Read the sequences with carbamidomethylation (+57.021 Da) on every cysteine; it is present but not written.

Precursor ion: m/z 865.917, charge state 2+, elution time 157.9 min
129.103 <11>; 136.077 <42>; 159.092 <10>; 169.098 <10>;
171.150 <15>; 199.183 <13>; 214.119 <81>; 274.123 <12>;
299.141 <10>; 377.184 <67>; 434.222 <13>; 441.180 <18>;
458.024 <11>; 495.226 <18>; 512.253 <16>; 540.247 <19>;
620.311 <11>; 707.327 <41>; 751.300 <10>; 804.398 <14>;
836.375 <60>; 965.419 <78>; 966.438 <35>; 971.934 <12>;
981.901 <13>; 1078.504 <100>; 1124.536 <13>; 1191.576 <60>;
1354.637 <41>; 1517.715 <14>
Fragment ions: 434.222 = y3 +CVR, 707.327 = y5 +SW, 836.375 = y6 +E, 965.419 = y7 +E, 1078.504 = y8 +L, 1517.715 = y11 +YYI, 214.119 = b2 +VN, 377.184 = b3 +Y, 540.247 = b4 +Y, 512.253 = a4, 441.180 = int(NYY), 136.077 = Imm-Y, 159.092 = Imm-W
Best candidate: VNYYILEESWCVR (confidence 99%)
Modified residues: only the fixed ones
Formula: C79H115N19O23S
Backbone bonds with an ion: 8 of 12
Protein: Protein C-mannosyl-transferase DPY19L1 (DPY19L1, Q2PZI1)
Residues: 609-621
Protein's organism: Homo sapiens
Neutral mass: 1729.819 Da
Stretches of unproven order: V1-N2, S9-W10, C11-R13

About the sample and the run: organism=Homo sapiens. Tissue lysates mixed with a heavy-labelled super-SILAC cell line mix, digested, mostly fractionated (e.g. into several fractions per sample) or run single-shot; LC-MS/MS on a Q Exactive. Sample conditions: strain: HMEC; material: cell line. The protease used was trypsin. Acquired with HCD fragmentation.